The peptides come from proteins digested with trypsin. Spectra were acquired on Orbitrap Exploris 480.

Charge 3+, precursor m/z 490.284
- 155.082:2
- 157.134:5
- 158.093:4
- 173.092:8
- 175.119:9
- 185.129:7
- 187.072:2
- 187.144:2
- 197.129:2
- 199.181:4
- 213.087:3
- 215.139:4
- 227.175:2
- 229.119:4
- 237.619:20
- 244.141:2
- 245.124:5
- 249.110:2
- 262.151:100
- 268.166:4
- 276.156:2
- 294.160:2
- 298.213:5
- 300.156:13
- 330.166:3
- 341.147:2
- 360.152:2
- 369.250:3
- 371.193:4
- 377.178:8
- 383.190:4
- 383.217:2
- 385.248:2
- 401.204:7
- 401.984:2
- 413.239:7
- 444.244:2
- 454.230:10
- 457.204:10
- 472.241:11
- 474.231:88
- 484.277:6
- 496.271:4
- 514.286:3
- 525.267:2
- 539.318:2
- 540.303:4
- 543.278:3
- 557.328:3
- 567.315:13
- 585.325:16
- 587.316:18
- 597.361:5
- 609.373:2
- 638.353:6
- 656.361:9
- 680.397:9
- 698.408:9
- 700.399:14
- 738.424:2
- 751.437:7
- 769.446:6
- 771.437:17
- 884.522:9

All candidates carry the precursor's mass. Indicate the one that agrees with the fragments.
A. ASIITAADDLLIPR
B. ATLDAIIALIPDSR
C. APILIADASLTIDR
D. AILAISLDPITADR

(B)
b and y ion matches: 3 for A, 16 for B, 1 for C and 4 for D.

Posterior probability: 0.99
Peak annotations: b2-H2O (155.08), AI-CO internal (157.13), y1-NH3 (158.09), b2 (173.09), y1 (175.12), AI internal (185.13), DA internal (187.07), TL-CO internal (187.14), TL-H2O internal (197.13), II-CO internal (199.18), PD internal (213.09), TL internal (215.14), II internal (227.18), LD internal (229.12), y4²⁺ (237.62), y2-H2O (244.14), y2-NH3 (245.12), y2 (262.15), b3-H2O (268.17), y5²⁺ (294.16), AII internal (298.21), LDA internal (300.16), TLD internal (330.17), y3-NH3 (360.15), AIIA internal (369.25), y3 (377.18), b4-H2O (383.19), b4 (401.20), LDAI internal (413.24), a5 (444.24), b5-H2O (454.23), y4-NH3 (457.20), b5 (472.24), y4 (474.23), parent-H2O³⁺ (484.28), a6 (557.33), b6-H2O (567.32), b6 (585.33), y5 (587.32), b7-H2O (680.40), b7 (698.41), y6 (700.40), b8-H2O (751.44), b8 (769.45), y7 (771.44), y8 (884.52)